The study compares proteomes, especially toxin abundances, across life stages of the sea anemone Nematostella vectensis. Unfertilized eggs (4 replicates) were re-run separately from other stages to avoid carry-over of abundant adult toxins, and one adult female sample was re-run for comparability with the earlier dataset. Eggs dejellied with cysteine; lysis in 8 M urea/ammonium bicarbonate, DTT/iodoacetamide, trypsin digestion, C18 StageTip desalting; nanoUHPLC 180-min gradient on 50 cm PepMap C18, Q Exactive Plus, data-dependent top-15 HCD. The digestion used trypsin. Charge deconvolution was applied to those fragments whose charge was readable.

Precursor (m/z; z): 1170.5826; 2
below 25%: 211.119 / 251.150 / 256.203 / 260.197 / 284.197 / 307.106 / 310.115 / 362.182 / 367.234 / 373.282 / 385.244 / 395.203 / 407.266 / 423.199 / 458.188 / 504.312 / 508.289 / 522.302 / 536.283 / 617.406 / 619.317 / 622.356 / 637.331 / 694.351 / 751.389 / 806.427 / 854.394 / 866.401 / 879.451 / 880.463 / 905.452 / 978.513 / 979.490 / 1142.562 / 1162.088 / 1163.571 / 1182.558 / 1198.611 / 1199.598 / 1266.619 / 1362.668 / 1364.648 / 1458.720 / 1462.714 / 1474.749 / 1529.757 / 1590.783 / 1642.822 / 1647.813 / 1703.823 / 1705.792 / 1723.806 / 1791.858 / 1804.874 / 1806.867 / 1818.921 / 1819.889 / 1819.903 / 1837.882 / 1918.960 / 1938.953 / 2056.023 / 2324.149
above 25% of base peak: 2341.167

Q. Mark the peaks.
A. 260.197 -> y2, 407.266 -> y3, 622.356 -> y5, 879.451 -> y7, 1198.611 -> y10, 1474.749 -> y12, 1703.823 -> y15, 1804.874 -> y16, 423.199 -> b4, 536.283 -> b5, 637.331 -> b6, 694.351 -> b7, 866.401 -> b9, 979.490 -> b10, 619.317 -> b6-H2O, 395.203 -> a4, 508.289 -> a5, 310.115 -> int. GDH

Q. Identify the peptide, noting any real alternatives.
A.
1) IGDHITGGDIYGYVQENTFIK (0.99)

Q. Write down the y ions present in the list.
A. y2, y3, y5, y7, y10, y12, y15 and y16.

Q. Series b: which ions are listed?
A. b4, b5, b6, b7, b9 and b10.

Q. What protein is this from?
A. H(+)-transporting two-sector ATPase (NEMVEDRAFT_v1g246966, A7SRN1), residues 141 to 161.

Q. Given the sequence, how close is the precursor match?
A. Theoretical m/z 1170.5790; mass error +3.1 ppm.